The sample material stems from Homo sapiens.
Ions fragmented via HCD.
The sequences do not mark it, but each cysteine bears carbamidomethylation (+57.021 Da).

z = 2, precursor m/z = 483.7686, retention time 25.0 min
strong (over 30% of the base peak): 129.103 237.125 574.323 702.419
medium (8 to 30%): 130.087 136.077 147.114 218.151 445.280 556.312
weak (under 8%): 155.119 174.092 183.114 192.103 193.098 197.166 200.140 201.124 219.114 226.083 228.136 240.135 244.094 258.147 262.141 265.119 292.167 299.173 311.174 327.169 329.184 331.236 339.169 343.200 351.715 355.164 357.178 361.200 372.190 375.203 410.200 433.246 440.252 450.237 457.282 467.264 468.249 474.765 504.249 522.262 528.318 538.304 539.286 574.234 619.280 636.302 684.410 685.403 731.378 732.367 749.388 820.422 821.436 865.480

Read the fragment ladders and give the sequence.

For the precursor at m/z 483.7686 in charge state 2+, the neutral mass is 965.523 Da.

y series, C-terminal end first, starting from the mass of water plus a proton (19.018):
y1 147.114: +128.096 = K
y2 218.151: +71.037 = A
y3 331.236: +113.085 = L/I
y4 445.280: +114.044 = N
y5 574.323: +129.043 = E
y6 702.419: +128.096 = K
y7 865.480: +163.061 = Y
Remaining mass between the last y ion and MH+: 101.05 = T

The b ladder begins at 1.007 (a proton) and is read from the N-terminus:
b2 265.119: +264.112 = tentatively T + Y, order unknown
b4 522.262: +257.143 = tentatively E + K, or R + T, order unknown
b5 636.302: +114.040 = N
b6 749.388: +113.086 = L/I
b7 820.422: +71.034 = A
(MH+ - H2O) less the final b ion: 128.10 = K

The peptide matched here is TYKENIAK; its mass is calculated as 965.518 Da. These steps cannot tell L from I.

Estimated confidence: 0.99
Peak labels: {"y1-H2O+": 129.10, "y1-NH3+": 130.09, "immonium Y": 136.08, "y1+": 147.11, "y2-H2O+": 200.14, "y2-NH3+": 201.12, "y2+": 218.15, "EN-H2O internal": 226.08, "NI internal": 228.14, "a2+": 237.13, "KE-H2O internal": 240.14, "EN internal": 244.09, "KE internal": 258.15, "b2+": 265.12, "YK internal": 292.17, "NIA internal": 299.17, "y3+": 331.24, "ENI-H2O internal": 339.17, "y6-NH3++": 343.20, "y6++": 351.72, "ENI internal": 357.18, "KEN internal": 372.19, "b3-H2O+": 375.20, "y7++": 433.25, "y4+": 445.28, "precursor-H2O++": 474.77, "b4-H2O+": 504.25, "b4+": 522.26, "y5-H2O+": 556.31, "y5+": 574.32, "b5-NH3+": 619.28, "b5+": 636.30, "y6-H2O+": 684.41, "y6+": 702.42, "b6-H2O+": 731.38, "b6-NH3+": 732.37, "b6+": 749.39, "b7+": 820.42, "y7+": 865.48}